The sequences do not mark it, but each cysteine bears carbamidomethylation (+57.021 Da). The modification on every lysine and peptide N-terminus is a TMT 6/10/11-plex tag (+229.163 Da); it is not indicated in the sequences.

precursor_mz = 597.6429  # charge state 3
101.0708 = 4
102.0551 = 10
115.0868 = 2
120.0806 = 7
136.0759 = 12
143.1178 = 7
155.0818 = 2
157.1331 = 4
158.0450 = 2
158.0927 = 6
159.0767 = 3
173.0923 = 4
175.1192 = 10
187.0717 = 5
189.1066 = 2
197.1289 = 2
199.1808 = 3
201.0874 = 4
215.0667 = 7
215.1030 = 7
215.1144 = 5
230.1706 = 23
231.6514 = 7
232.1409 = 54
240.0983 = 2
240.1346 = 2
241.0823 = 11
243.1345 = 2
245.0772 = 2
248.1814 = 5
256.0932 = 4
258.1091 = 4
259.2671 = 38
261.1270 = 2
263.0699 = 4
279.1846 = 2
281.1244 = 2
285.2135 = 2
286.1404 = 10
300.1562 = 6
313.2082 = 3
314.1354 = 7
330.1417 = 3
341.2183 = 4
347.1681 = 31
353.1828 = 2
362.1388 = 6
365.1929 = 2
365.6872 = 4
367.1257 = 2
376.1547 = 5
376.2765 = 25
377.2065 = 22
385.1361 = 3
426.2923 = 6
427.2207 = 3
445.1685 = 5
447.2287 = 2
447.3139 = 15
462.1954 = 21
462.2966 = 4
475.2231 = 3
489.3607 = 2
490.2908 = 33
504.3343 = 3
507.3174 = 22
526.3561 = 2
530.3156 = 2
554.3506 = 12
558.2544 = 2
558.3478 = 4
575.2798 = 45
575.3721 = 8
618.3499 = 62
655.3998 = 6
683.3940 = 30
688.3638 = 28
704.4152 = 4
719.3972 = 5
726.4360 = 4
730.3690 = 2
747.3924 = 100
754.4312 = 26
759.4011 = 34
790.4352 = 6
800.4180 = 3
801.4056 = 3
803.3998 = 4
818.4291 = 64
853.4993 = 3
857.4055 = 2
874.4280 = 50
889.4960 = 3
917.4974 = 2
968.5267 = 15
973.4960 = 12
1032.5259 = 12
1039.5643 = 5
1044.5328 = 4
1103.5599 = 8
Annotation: y_1 +R at 175.1192, y_2 +G at 232.1409, y_3 +N(+0.98) at 347.1681, y_4 +D at 462.1954, y_5 +I at 575.2798, y_6 +L at 688.3638, y_7 +A at 759.4011, y_8 +D at 874.4280, y_9 +V at 973.4960, y_10 +A at 1044.5328, b_1 +M(+15.99) at 377.2065, b_2 +L at 490.2908, b_3 +Q at 618.3499, b_4 +E at 747.3924, b_5 +A at 818.4291, b_6 +V at 917.4974, b_7 +D at 1032.5259, b_8 +A at 1103.5599, y_1-NH3 at 158.0927, y_2-NH3 at 215.1144, y_3-NH3 at 330.1417, y_4-NH3 at 445.1685, y_5-NH3 at 558.2544, y_8-NH3 at 857.4055, b_2-CH4SO at 426.2923, b_3-CH4SO at 554.3506, b_4-CH4SO at 683.3940, b_4-NH3 at 730.3690, b_5-CH4SO at 754.4312, b_5-H2O at 800.4180, b_5-NH3 at 801.4056, b_6-CH4SO at 853.4993, b_7-CH4SO at 968.5267, b_8-CH4SO at 1039.5643, a_2 at 462.2966, a_4 at 719.3972, a_5 at 790.4352, DA-CO internal at 159.0767, EA-CO internal at 173.0923, DA internal at 187.0717, EA internal at 201.0874, VD internal at 215.1030, QE-H2O internal at 240.0983, QE internal at 258.1091, AVD internal at 286.1404, EAV internal at 300.1562, imm Q at 101.0708, imm E at 102.0551, intact tag at 230.1706
Possible identities:
#1 M(+15.99)LQEAVDALIDN(+0.98)GR (0.99)
Calculated monoisotopic mass: 1789.9083 Da; Precursor error: -0.8 ppm; Intensity explained: 74%; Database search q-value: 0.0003; Protein: DNA-directed RNA polymerase subunit beta' (rpoC, P37871); Protein positions: 287-300; Neutral mass: 1789.907 Da; Residues whose order the peaks leave open: none

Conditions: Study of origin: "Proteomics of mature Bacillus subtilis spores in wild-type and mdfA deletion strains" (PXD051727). Sample source (organism): Bacillus subtilis PY79. Conditions of this sample: strain: PY79; material: mature spores; extract: high pH reversed-phase peptide fraction; fraction: 1. The enzyme used for digestion was trypsin. Instrument: Orbitrap Fusion.